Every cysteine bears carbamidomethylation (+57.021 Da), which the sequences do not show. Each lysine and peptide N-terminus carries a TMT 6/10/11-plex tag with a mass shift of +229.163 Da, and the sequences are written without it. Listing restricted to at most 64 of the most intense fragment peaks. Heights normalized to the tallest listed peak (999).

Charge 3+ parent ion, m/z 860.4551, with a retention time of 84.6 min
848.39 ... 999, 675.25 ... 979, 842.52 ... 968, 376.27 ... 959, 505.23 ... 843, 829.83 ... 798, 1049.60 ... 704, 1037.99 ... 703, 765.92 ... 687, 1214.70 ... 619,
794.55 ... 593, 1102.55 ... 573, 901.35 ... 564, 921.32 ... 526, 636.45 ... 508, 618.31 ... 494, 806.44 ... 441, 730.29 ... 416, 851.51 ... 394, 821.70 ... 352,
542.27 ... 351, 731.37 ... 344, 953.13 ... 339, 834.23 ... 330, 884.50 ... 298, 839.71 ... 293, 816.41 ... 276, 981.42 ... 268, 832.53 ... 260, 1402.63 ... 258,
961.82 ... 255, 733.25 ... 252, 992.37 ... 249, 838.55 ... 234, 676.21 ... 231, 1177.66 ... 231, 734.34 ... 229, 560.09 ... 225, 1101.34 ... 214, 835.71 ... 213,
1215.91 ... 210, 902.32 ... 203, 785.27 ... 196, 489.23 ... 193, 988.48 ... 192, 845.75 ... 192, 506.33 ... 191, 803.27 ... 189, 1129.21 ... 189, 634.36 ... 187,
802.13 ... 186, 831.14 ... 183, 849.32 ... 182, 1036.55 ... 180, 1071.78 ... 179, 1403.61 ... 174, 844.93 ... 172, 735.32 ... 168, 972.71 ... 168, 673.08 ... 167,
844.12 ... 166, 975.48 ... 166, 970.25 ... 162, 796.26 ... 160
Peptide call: DSEGLGISIIGMGAGADMGLEK, probability 0.99
Molecular formula: C104[13C]8H189N25[15N]2O37S2
Mass error: +1.8 ppm
Explained intensity: 60%
Protein: Neurabin-2 (PPP1R9B, Q96SB3)
Species: Homo sapiens
Observed mass: 2578.343 Da
Ions assigned:
848.39 ... 999 "?", 675.25 ... 979 "y4", 842.52 ... 968 "?", 376.27 ... 959 "y1", 505.23 ... 843 "y2", 829.83 ... 798 "b16²⁺", 1049.60 ... 704 "y8", 1037.99 ... 703 "b20²⁺", 765.92 ... 687 "b14²⁺", 1214.70 ... 619 "b10",
794.55 ... 593 "b15²⁺", 1102.55 ... 573 "b21²⁺", 901.35 ... 564 "b7", 921.32 ... 526 "y6", 636.45 ... 508 "b11²⁺", 618.31 ... 494 "y3 or b4", 806.44 ... 441 "y5", 730.29 ... 416 "b13²⁺", 851.51 ... 394 "?", 821.70 ... 352 "?",
542.27 ... 351 "?", 731.37 ... 344 "?", 953.13 ... 339 "b18²⁺", 834.23 ... 330 "?", 884.50 ... 298 "?", 839.71 ... 293 "y15²⁺", 816.41 ... 276 "?", 981.42 ... 268 "b19²⁺ or y18²⁺", 832.53 ... 260 "?", 1402.63 ... 258 "b12",
961.82 ... 255 "?", 733.25 ... 252 "?", 992.37 ... 249 "y7", 838.55 ... 234 "?", 676.21 ... 231 "y4 isotope", 1177.66 ... 231 "y10", 734.34 ... 229 "?", 560.09 ... 225 "?", 1101.34 ... 214 "?", 835.71 ... 213 "?",
1215.91 ... 210 "?", 902.32 ... 203 "b7 isotope", 785.27 ... 196 "?", 489.23 ... 193 "?", 988.48 ... 192 "b8", 845.75 ... 192 "?", 506.33 ... 191 "y2 isotope", 803.27 ... 189 "?", 1129.21 ... 189 "?", 634.36 ... 187 "?",
802.13 ... 186 "?", 831.14 ... 183 "y15-H2O²⁺", 849.32 ... 182 "?", 1036.55 ... 180 "?", 1071.78 ... 179 "?", 1403.61 ... 174 "b12 isotope", 844.93 ... 172 "?", 735.32 ... 168 "?", 972.71 ... 168 "b19-H2O²⁺ or y18-H2O²⁺", 673.08 ... 167 "?",
844.12 ... 166 "?", 975.48 ... 166 "y7-NH3", 970.25 ... 162 "?", 796.26 ... 160 "y14²⁺"

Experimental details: The material is from Homo sapiens. Conditions of this sample: material: cells (streptavidin-enriched proximity-labeled proteins); genotype: doxycycline-inducible AT1R-APEX overexpression; extract: biotin-streptavidin enrichment; method: TMT multiplexed labeling, Orbitrap. Protease used: trypsin. The data were collected using CID fragmentation. Fragment tolerance: 0.5 m/z.